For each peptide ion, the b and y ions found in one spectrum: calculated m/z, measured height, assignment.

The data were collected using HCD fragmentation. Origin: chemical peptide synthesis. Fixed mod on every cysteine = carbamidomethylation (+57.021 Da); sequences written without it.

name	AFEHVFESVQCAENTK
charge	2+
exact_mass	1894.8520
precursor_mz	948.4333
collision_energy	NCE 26
# m/e, Intensity [%], ion
248.160, 9, y2
362.203, 16, y3
485.214, 61, b4
491.246, 11, y4
562.283, 10, y5
584.283, 77, b5
722.314, 20, y6
731.351, 19, b6
774.859, 43, y13²⁺
839.380, 15, y14²⁺
850.372, 9, y7
860.394, 19, b7
875.380, 8, b15²⁺
947.426, 12, b8
1036.473, 37, y9
1046.494, 7, b9
1165.515, 27, y10
1174.553, 9, b10
1312.584, 100, y11
1334.583, 5, b11
1411.652, 34, y12
1534.663, 7, b13

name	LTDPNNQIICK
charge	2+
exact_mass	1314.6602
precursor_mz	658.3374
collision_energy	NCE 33
# m/e, Intensity [%], ion
147.113, 52, y1
215.139, 35, b2
307.143, 91, y2
330.166, 10, b3
420.228, 40, y3
493.758, 100, y8²⁺
533.312, 21, y4
551.271, 16, y9²⁺
661.370, 13, y5
775.413, 22, y6
783.363, 7, b7
889.456, 22, y7
896.447, 6, b8
986.509, 75, y8
1101.536, 26, y9
1202.583, 9, y10

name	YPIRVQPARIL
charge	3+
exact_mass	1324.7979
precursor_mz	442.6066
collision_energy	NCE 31
# m/e, Intensity [%], ion
132.102, 1, y1
245.186, 3, y2
261.123, 1, b2
265.658, 1, b4²⁺
285.192, 2, y5²⁺
379.221, 1, b6²⁺
401.287, 1, y3
472.324, 2, y4
476.806, 10, y8²⁺
530.309, 1, b4
533.348, 37, y9²⁺
569.377, 17, y5
581.875, 100, y10²⁺
629.377, 1, b5
697.436, 2, y6
796.504, 3, y7

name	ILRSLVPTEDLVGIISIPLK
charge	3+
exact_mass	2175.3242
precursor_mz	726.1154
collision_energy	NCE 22
# m/e, Intensity [%], ion
147.113, 3, y1
227.175, 1, b2
260.197, 1, y2
357.250, 39, y3
383.277, 1, b3
390.261, 1, b7²⁺
392.271, 2, y7²⁺
440.784, 1, b8²⁺
470.334, 30, y4
505.306, 4, b9²⁺
526.858, 1, y10²⁺
557.366, 23, y5
562.819, 41, b10²⁺
583.393, 2, b5
619.361, 70, b11²⁺
668.895, 49, b12²⁺
670.450, 34, y6
682.461, 33, b6
697.406, 32, b13²⁺
747.943, 14, y14²⁺
753.948, 28, b14²⁺
783.534, 17, y7
797.477, 2, y15²⁺
810.490, 15, b15²⁺
840.555, 100, y8
854.006, 19, b16²⁺
854.019, 19, y16²⁺
880.561, 2, b8
910.548, 4, b17²⁺
939.624, 30, y9
959.075, 1, b18²⁺
975.585, 1, y18²⁺
1009.604, 2, b9
1052.708, 2, y10
1124.631, 14, b10
1167.735, 2, y11
1237.715, 13, b11
1296.777, 1, y12
1336.783, 1, b12
1393.805, 3, b13
1506.889, 1, b14

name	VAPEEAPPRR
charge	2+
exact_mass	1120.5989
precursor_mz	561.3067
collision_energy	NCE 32
# m/e, Intensity [%], ion
171.113, 3, b2
175.119, 8, y1
298.685, 9, y5²⁺
363.206, 7, y6²⁺
397.208, 1, b4
427.728, 1, y7²⁺
428.273, 1, y3
476.254, 100, y8²⁺
511.773, 20, y9²⁺
525.326, 10, y4
526.251, 2, b5
596.363, 6, y5
597.288, 1, b6
725.405, 3, y6
854.448, 2, y7
947.495, 4, b9
951.501, 6, y8

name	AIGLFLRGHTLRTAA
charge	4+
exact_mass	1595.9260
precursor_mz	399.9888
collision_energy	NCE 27
# m/e, Intensity [%], ion
161.092, 1, y2
185.128, 6, b2
242.150, 1, b3
316.690, 1, y6²⁺
365.884, 1, y10³⁺
385.219, 1, y7²⁺
413.730, 1, y8²⁺
414.907, 10, y11³⁺
418.241, 2, y4
452.602, 7, y12³⁺
471.609, 39, y13³⁺
491.781, 5, y9²⁺
503.300, 1, b14³⁺
509.304, 3, y14³⁺
531.325, 5, y5
548.323, 24, y10²⁺
621.857, 100, y11²⁺
632.373, 10, y6
678.399, 4, y12²⁺
706.910, 18, y13²⁺
769.432, 1, y7
826.453, 1, y8

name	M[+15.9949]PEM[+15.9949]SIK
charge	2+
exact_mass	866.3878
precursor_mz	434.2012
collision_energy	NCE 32
# m/e, Intensity [%], ion
147.113, 100, y1
245.095, 9, b2
260.197, 14, y2
347.229, 17, y3
360.683, 52, y6²⁺
374.138, 16, b3
494.264, 35, y4
521.173, 3, b4
608.205, 7, b5
623.307, 27, y5
720.360, 69, y6

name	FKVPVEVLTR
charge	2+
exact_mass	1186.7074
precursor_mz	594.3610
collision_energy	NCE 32
# m/e, Intensity [%], ion
175.119, 2, y1
276.167, 33, y2
276.171, 33, b2
358.719, 1, y6²⁺
375.239, 34, b3
389.251, 1, y3
407.245, 9, y7²⁺
456.779, 3, y8²⁺
456.781, 3, b8²⁺
472.292, 1, b4
488.319, 4, y4
520.827, 1, y9²⁺
571.360, 1, b5
617.362, 4, y5
716.430, 3, y6
813.483, 100, y7
912.551, 24, y8
912.555, 24, b8
1040.646, 1, y9

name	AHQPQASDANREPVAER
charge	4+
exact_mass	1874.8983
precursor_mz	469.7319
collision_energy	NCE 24
# m/e, Intensity [%], ion
175.119, 4, y1
188.103, 1, y3²⁺
209.103, 11, b2
217.611, 2, b4²⁺
281.640, 24, b5²⁺
286.164, 3, y5²⁺
304.162, 1, y2
317.159, 11, b6²⁺
337.162, 28, b3
360.675, 5, b7²⁺
375.199, 18, y3
386.195, 1, y10³⁺
415.206, 5, y11³⁺
418.188, 2, b8²⁺
428.735, 2, y7²⁺
434.215, 2, b4
435.869, 1, b12³⁺
438.885, 1, y12³⁺
453.707, 1, b9²⁺
474.267, 3, y4
485.757, 13, y8²⁺
513.922, 3, y14³⁺
521.275, 40, y9²⁺
562.273, 15, b5
571.320, 8, y5
578.789, 69, y10²⁺
622.305, 100, y11²⁺
633.310, 10, b6
653.300, 6, b12²⁺
657.823, 82, y12²⁺
700.362, 1, y6
701.827, 1, b13²⁺
720.342, 1, b7
721.853, 1, y13²⁺
751.361, 1, b14²⁺
835.369, 1, b8

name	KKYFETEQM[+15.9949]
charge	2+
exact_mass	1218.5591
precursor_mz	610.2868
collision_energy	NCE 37
# m/e, Intensity [%], ion
166.053, 100, y1
257.197, 21, b2
294.112, 11, y2
420.261, 18, b3
567.329, 9, b4
696.372, 17, b5
797.419, 9, b6
926.462, 18, b7
1054.520, 6, b8

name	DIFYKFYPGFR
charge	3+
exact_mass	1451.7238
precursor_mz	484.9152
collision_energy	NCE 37
# m/e, Intensity [%], ion
175.119, 21, y1
229.118, 18, b2
238.634, 16, y4²⁺
322.187, 5, y2
376.187, 12, b3
379.209, 26, y3
457.748, 7, y7²⁺
476.262, 100, y4
539.250, 3, b4
612.814, 1, y9²⁺
639.325, 43, y5
667.345, 1, b5
786.393, 78, y6
814.413, 7, b6
914.488, 27, y7
1077.552, 3, y8

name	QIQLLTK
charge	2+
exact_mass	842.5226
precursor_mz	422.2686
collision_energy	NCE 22
# m/e, Intensity [%], ion
147.113, 27, y1
242.150, 18, b2
248.160, 85, y2
301.697, 22, y5²⁺
358.239, 2, y6²⁺
361.245, 85, y3
370.208, 4, b3
474.329, 94, y4
483.293, 3, b4
596.377, 1, b5
602.387, 100, y5
697.424, 4, b6
715.471, 12, y6